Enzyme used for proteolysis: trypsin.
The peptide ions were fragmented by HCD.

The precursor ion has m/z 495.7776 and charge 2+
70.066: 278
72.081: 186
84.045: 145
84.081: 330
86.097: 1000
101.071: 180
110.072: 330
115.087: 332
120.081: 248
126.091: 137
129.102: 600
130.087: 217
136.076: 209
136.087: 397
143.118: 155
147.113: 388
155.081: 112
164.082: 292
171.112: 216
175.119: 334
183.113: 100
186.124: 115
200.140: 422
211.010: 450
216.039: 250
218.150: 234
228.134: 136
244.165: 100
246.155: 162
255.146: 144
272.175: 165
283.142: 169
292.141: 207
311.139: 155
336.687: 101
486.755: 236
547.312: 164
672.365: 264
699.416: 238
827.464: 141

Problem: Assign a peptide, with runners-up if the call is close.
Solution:
- [Delta:H(2)C(2)]-HQSVQLPR, fairly confident

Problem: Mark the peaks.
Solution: 175.119 is y1, 272.175 is y2, 699.416 is y6, 164.082 is b1, 292.141 is b2, 255.146 is y2-NH3, 136.087 is a1, 70.066 is imm. P, 72.081 is imm. V, 84.045 is imm. Q-NH3, 86.097 is imm. L/I, 101.071 is imm. Q, 110.072 is imm. H

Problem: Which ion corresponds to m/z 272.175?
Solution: Ion: y2. m/z: 272.175. Corresponds to the last 2 residues (PR), charge 1+.

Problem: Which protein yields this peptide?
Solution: Polypyrimidine tract-binding protein 1 (Ptbp1, P17225), residues 435 to 442.

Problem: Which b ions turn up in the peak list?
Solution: b1 and b2.

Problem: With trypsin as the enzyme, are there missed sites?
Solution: There are none.